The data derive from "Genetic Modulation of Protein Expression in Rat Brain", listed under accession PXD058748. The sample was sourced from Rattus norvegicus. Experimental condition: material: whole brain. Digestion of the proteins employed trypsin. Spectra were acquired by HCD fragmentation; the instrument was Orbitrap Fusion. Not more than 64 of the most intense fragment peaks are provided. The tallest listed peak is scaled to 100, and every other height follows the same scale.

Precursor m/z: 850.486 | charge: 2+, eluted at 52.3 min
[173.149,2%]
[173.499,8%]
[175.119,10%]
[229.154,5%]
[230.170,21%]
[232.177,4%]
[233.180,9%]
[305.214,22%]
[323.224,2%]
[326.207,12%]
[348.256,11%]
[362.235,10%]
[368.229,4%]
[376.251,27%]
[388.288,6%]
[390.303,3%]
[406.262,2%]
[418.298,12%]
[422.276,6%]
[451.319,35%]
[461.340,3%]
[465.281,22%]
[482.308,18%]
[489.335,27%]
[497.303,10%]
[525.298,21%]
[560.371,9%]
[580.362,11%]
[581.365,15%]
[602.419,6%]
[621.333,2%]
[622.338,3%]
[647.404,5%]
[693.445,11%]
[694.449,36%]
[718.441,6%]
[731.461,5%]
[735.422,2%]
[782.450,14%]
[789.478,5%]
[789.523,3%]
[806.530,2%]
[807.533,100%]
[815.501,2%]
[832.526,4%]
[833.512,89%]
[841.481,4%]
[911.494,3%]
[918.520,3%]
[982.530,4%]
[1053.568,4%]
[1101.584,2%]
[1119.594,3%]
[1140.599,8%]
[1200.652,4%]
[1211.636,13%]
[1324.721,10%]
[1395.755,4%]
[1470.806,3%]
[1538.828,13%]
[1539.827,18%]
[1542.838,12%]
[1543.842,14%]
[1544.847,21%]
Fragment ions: 175.119 (y1 +R) | 482.308 (y4 +PPI) | 782.450 (y8) | 911.494 (y9 +E) | 982.530 (y10 +A) | 1053.568 (y11 +A) | 1140.599 (y12 +S) | 1211.636 (y13 +A) | 1324.721 (y14 +I) | 376.251 (b1 +[+304.2071]-A) | 489.335 (b2 +I) | 560.371 (b3 +A) | 647.404 (b4 +S) | 718.441 (b5 +A) | 789.478 (b6 +A) | 918.520 (b7 +E) | 1119.594 (b10 +GGS) | 368.229 (y3-17) | 465.281 (y4-17) | 1101.584 (b10-18) | 1200.652 (b11-18) | 348.256 (a1) | 461.340 (a2) | 841.481 (prec-18^2+) | 305.214 (cleaved tag)
Top hit: [+304.2071]-AIASAAEGGSVPPIR - very strong
Modifications: a TMTpro tag on the N-terminus | Molecular formula: C68[13C]7H127N19[15N]2O23 | Calculated monoisotopic mass: 1698.9589 Da | Bond coverage: 10 of 14 | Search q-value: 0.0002 | From protein: Apoptosis-inducing factor 1, mitochondrial (Aifm1, Q9JM53) | Organism: Rattus norvegicus | Order taken from the database: G8-S10, P12-I14